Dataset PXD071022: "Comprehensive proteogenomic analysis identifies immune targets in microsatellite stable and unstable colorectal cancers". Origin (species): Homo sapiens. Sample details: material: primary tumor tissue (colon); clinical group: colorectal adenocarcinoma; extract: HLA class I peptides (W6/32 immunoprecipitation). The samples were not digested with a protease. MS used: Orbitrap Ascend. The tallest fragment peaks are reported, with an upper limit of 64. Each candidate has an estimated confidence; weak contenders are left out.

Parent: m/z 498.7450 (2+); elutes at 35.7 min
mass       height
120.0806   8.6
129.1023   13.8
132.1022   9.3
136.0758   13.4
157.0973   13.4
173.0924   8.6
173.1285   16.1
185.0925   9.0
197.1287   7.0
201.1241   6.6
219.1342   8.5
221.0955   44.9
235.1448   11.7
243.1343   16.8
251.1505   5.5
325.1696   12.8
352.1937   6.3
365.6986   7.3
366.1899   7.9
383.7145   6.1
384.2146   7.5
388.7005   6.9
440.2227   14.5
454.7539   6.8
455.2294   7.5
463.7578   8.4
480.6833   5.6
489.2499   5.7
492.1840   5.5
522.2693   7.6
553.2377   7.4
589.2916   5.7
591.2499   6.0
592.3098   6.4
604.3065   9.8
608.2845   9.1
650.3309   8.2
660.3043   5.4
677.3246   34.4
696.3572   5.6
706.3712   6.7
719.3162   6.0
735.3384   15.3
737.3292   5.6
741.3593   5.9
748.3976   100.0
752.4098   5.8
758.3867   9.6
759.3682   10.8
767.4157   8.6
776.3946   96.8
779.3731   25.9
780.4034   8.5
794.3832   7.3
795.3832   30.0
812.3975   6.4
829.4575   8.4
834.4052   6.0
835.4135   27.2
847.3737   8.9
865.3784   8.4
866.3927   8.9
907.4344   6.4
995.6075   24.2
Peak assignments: immonium Y at 136.08, a2 at 157.10, b2 at 185.09, y2 at 221.10, b7 2+ at 388.70, y8 2+ at 455.23, b6-NH3 at 660.30, b6 at 677.32, a7 at 748.40, b7-H2O at 758.39, b7-NH3 at 759.37, b7 at 776.39, y7-H2O at 794.38, y7 at 812.40, b8 at 907.43
Putative IDs:
1. SPSKNYVMA	near certain
Explained intensity: 44% | From protein: Protein BTG2 (BTG2, P78543) | Location: 147-155 | Protein's organism: Homo sapiens | Precursor neutral mass: 995.475 Da | Order not shown by the fragments: S3-Y6